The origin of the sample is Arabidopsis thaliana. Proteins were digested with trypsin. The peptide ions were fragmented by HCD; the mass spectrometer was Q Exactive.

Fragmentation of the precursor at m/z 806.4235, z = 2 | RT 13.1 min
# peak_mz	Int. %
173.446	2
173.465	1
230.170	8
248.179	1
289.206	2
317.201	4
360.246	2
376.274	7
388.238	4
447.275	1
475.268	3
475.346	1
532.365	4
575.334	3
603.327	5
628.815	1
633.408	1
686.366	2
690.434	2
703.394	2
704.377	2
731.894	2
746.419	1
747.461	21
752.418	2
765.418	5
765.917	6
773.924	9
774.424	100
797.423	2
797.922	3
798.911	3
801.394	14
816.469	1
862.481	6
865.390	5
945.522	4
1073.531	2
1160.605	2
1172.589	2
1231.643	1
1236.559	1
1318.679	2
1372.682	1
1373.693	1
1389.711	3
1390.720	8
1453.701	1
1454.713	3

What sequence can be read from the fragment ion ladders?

For precursor m/z 806.4235 and charge 2+: neutral mass 1610.832 Da.

From the C-terminus, the y series, with water plus one proton (19.018) as its origin:
y1 376.274: +357.256 = K(+229.16)
y2 475.346: +99.072 = V
y3 532.365: +57.019 = G
y4 633.408: +101.043 = T
y5 690.434: +57.026 = G
y6 747.461: +57.027 = G
y7 862.481: +115.020 = tentatively D
MH+ - last y ion: 749.36 = a stretch that the mass alone does not identify

In the b series, reading runs from the N-terminus and begins at a proton (1.007):
b1 317.201: +316.194 = S with the terminal +229.16
b2 388.238: +71.037 = A
b3 475.268: +87.030 = S
b4 603.327: +128.059 = Q
b6 865.390: +262.063 = a gap that may be D + M(+15.99), or M + M (this step gives no order)
b ion 1236.559: +371.169 = a stretch that the mass alone does not identify
Remainder from the last b ion to MH+ minus water: 357.27 = K(+229.16)

b 603.327 plus y 862.481 differs from the neutral mass plus two protons by 147.04 = M(+15.99)

These steps get as far as (+229.16)-SASQM(+15.99){115.020}GGTGVK(+229.16), leaving the gaps open.

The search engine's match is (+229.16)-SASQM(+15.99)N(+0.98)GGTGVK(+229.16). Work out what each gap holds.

The gap of 115.020 is N(+0.98), calculated 115.027.
Its calculated mass is 1610.834 Da, and the precursor gives 1610.832.

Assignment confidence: 99%
Annotated peaks:
376.274  y1
475.346  y2
532.365  y3
633.408  y4
690.434  y5
747.461  y6
862.481  y7
317.201  b1
388.238  b2
475.268  b3
603.327  b4
865.390  b6
1236.559  b11
945.522  y8-CH4SO
1160.605  y10-CH4SO
1231.643  y11-CH4SO
686.366  b5-CH4SO
801.394  b6-CH4SO
289.206  a1
360.246  a2
447.275  a3
575.334  a4
774.424  p-CH4SO²⁺
797.423  p-H2O²⁺
230.170  intact tag
797.922  p-H2O²⁺+i